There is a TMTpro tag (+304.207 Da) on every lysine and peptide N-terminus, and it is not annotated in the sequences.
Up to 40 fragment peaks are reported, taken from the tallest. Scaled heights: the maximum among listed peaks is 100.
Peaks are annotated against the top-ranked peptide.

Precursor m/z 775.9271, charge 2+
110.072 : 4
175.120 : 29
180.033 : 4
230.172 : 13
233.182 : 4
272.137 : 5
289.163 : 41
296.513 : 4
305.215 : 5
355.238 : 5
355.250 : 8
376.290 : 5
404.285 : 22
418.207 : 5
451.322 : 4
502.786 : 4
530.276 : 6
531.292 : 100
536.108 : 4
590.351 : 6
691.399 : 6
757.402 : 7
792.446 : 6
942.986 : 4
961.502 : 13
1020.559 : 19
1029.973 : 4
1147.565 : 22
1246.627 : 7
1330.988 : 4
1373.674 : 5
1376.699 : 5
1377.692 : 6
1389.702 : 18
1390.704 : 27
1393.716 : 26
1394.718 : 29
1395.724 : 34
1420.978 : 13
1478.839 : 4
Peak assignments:
y1 +R	175.120
y2 +N	289.163
y3 +E	418.207
y4 +L	531.292
y8	961.502
y10 +GE	1147.565
b1 +V	404.285
b3 +GE	590.351
b4 +T	691.399
b5 +T	792.446
b7 +ID	1020.559
y2-NH3	272.137
a1	376.290
cleaved tag	305.215
Candidates:
1. VGETTIDLENR, confident
Modified residues: only the fixed ones; Chemical formula: C59[13C]7H112N16[15N]2O24; Mass error: +8.0 ppm; Bond coverage: 8 of 10; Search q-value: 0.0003; Species: Mus musculus

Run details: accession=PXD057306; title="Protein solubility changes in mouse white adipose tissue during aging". Source organism: Mus musculus. Sample conditions: run type: fraction series; material: white adipose tissue; fraction: basic pH reverse phase fraction 19. The peptides result from digestion with trypsin. Recorded with HCD fragmentation (instrument: Q Exactive HF).